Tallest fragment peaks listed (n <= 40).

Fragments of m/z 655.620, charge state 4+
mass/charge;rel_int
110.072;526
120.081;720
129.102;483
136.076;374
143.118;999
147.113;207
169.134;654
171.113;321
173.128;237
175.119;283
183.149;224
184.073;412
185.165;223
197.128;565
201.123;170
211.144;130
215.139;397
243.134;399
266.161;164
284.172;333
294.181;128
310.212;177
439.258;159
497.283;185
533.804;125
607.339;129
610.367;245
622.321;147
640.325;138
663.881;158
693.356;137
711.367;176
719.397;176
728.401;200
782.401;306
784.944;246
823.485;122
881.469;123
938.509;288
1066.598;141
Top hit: GIPVLEGGSAAVLELFKDNVLNVHK (0.99)
Modified residues: none; Calculated monoisotopic mass: 2618.4432 Da; Intensity explained: 76%; Bond coverage: 13 of 24; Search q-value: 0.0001; Source protein: Isoleucine--tRNA ligase, mitochondrial (NCU00920, Q7SFC7); Residues: 378-402; Species: Neurospora crassa; Measured neutral mass: 2618.451 Da; Order taken from the database: G1-I2, P3-A10, A11-V12, N19-V20, N22-V23
Fragment matches: {"110.072": "Imm-H", "120.081": "Imm-F", "129.102": "y1-H2O", "143.118": "a2", "147.113": "y1", "169.134": "PV-CO internal", "171.113": "b2", "183.149": "IP-CO internal", "197.128": "PV internal", "211.144": "IP internal", "215.139": "LE-CO internal", "243.134": "LE internal", "266.161": "y2-H2O", "284.172": "y2", "310.212": "IPV internal", "439.258": "PVLE internal", "497.283": "y4", "533.804": "y9(2+)", "607.339": "y10(2+)", "610.367": "y5", "663.881": "y11(2+)", "719.397": "y12-H2O(2+)", "728.401": "y12(2+)", "784.944": "y13(2+)", "823.485": "y7", "881.469": "b10", "938.509": "y8", "1066.598": "y9"}

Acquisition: Taxon: Neurospora crassa. Sample conditions: strain: FGSC 2489; genotype: wild type; medium: Vogel's salts, pre-grown on 2% sucrose; treatment: glucomannodextrins; dose: 2 mM; time: 2 minute. The protease used was trypsin. Instrument = Q Exactive.